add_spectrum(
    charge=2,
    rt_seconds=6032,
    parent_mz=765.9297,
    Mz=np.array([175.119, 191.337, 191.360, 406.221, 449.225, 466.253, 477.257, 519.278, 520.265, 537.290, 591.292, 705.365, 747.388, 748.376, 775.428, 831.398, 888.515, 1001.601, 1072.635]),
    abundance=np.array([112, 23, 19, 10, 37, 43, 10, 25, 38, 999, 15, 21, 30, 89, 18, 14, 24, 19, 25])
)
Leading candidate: VSNSAALIQQATTVK
Probability correct: 90%
Formula: C65H115N19O23 | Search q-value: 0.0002 | Neutral mass: 1529.845 Da | Cleavage: one end was not made by the enzyme | Order taken from the database: V1-A5, Q9-K15
What each peak is:
- y7, 775.428
- y8, 888.515
- y9, 1001.601
- y10, 1072.635

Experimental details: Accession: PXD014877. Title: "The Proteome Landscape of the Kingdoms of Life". The peptides come from proteins digested with trypsin. Instrument and fragmentation method: Q Exactive, HCD.